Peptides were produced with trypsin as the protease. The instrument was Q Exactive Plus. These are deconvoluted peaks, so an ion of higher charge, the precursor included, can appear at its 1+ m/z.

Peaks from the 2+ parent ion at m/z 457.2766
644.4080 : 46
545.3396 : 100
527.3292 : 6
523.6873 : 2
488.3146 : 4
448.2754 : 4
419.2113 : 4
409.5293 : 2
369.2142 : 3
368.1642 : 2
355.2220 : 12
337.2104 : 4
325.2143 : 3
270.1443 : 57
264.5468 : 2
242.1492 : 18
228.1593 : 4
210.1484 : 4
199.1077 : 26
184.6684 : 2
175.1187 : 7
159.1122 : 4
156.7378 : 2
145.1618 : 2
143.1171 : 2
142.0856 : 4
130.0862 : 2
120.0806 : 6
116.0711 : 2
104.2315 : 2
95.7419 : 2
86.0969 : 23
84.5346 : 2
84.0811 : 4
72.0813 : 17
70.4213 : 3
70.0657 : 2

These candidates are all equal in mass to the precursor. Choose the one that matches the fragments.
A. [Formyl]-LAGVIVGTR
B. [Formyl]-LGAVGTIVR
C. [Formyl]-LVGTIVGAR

B, [Formyl]-LGAVGTIVR. Per candidate, the matched b and y ions number 6 for A, 8 for B and 2 for C.

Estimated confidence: fairly confident
Assigned peaks:
| m/z | ion |
|---|---|
| 175.1187 | y1 |
| 488.3146 | y4 |
| 545.3396 | y5 |
| 644.4080 | y6 |
| 142.0856 | b1 |
| 199.1077 | b2 |
| 270.1443 | b3 |
| 369.2142 | b4 |
| 527.3292 | y5-H2O |
| 242.1492 | a3 |
| 448.2754 | prec-H2O++ |
| 72.0813 | imm V |
| 86.0969 | imm L/I |